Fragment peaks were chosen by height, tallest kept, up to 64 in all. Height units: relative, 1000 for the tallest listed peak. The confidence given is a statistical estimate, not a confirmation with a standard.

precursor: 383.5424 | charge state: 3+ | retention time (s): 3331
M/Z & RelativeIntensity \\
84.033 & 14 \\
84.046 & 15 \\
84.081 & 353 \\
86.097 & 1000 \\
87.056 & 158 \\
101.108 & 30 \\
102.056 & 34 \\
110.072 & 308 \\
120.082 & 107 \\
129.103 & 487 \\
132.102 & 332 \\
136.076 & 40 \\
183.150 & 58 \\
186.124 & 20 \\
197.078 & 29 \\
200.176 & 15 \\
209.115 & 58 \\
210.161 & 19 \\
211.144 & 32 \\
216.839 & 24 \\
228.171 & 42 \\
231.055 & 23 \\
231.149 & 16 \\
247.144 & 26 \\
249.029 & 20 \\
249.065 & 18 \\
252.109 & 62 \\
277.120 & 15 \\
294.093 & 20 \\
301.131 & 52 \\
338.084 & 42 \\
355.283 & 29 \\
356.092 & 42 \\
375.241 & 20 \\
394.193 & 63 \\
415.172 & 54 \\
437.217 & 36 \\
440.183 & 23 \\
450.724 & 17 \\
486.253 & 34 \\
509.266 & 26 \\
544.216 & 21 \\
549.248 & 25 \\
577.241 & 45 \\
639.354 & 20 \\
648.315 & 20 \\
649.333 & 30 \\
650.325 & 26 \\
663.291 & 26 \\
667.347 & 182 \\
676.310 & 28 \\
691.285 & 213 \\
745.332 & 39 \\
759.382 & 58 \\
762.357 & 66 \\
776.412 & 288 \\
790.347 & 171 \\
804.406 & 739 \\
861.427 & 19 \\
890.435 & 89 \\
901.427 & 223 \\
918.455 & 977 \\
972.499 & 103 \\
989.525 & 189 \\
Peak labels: 132.102 y1, 228.171 b2, 375.241 b3, 667.347 b5, 804.406 b6, 918.455 b7, 509.266 b8²⁺, 210.161 b2-H2O, 211.144 b2-NH3, 649.333 b5-H2O, 650.325 b5-NH3, 394.193 b6-NH3²⁺, 901.427 b7-NH3, 450.724 b7-H2O²⁺, 101.108 a1, 200.176 a2, 639.354 a5, 776.412 a6, 247.144 int VF, 252.109 int HN, 277.120 int FE, 301.131 int YH, 415.172 int YHN, 440.183 int FEY, 544.216 int EYHN, 577.241 int FEYH, 84.046 imm E-H2O, 84.081 imm K-NH3, 86.097 imm L/I, 87.056 imm N, 102.056 imm E, 110.072 imm H, 120.082 imm F, 136.076 imm Y
Likeliest peptide: KVFEYHNVL (very strong, 99%)
Mods: none; Chemical formula: C55H81N13O14; Error: +2.4 ppm; Explained intensity: 73%; Bonds covered: 6 of 8; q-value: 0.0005; Protein's organism: Homo sapiens; Measured neutral mass: 1147.605 Da

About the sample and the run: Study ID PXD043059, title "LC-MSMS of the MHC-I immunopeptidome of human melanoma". This one is from Homo sapiens. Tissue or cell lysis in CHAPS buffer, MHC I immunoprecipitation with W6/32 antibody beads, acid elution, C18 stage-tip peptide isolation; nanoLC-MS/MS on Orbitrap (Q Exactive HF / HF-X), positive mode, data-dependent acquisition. Sample details: extract: MHC class I immunoprecipitated peptides. No protease was added before measurement.